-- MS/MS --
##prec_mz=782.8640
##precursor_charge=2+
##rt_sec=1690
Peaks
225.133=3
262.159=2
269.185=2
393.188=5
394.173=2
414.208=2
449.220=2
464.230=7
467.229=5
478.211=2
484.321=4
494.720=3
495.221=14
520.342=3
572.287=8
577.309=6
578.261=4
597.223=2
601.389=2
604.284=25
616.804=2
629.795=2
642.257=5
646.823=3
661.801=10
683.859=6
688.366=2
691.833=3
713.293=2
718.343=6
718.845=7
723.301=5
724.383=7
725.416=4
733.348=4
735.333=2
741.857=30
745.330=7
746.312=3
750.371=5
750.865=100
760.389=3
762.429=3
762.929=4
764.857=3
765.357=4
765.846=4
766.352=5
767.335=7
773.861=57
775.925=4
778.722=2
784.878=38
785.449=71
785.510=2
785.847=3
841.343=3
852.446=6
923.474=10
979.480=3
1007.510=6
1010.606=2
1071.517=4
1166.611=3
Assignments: 393.188 y3, 464.230 y4, 577.309 y5, 724.383 y6, 852.446 y7, 923.474 y8, 604.284 y10^2, 661.801 y11^2, 718.343 y12^2, 495.221 b4, 642.257 b5, 713.293 b6, 841.343 b7, 494.720 b8^2, 572.287 y10-64^2, 578.261 b10-17^2, 750.865 p-64^2, 773.861 p-18^2, 718.845 y12^2+i
Matches: {"ELDHM(+15.99)AQFLAMSR": 0.99}
Theoretical neutral mass: 1563.7174 Da | Error: -2.5 ppm | Intensity explained: 50% | Backbone bonds with an ion: 10 of 12

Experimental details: The sample is from Flavobacterium sp. F52. Sample conditions: strain: DSM2064 (UW101); material: whole cells; medium: minimal A medium with xyloglucan. Proteins were subjected to digestion with trypsin. Instrument for these spectra: Orbitrap Fusion.